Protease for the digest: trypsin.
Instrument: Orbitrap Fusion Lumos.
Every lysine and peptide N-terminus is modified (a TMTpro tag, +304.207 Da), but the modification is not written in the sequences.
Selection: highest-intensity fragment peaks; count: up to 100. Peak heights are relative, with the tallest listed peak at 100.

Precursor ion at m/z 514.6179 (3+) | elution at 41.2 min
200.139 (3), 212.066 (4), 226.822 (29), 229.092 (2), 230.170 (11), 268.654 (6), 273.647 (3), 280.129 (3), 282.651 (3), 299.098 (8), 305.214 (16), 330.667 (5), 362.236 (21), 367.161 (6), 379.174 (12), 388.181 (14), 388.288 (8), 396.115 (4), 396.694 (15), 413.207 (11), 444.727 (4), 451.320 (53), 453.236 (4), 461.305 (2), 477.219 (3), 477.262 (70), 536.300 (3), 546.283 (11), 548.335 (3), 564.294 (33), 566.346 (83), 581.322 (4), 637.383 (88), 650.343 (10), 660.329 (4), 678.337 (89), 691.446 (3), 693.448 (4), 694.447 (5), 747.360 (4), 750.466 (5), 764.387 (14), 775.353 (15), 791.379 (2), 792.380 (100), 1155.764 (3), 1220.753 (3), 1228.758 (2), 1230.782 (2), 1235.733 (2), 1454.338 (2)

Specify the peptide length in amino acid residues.
Residues: 9.

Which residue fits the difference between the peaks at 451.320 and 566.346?
Measured gap 115.026 versus residue mass 115.027: a match to aspartate (D).

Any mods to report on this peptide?
No modifications to list.

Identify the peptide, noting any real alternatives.
GDSNNLADK 99%

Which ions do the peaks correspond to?
229.092 (internal-NN), 305.214 (whole tag), 362.236 (b1), 451.320 (y1), 477.262 (b2), 536.300 (a3), 546.283 (b3-18), 548.335 (y2-18), 564.294 (b3), 566.346 (y2), 637.383 (y3), 650.343 (a4), 660.329 (b4-18), 678.337 (b4), 750.466 (y4), 764.387 (a5), 775.353 (b5-17), 792.380 (b5)

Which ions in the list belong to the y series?
y1, y2, y3 and y4.

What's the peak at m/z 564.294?
Peak m/z 564.294 -> b3: the first 3 residues (GDS), charge 1+.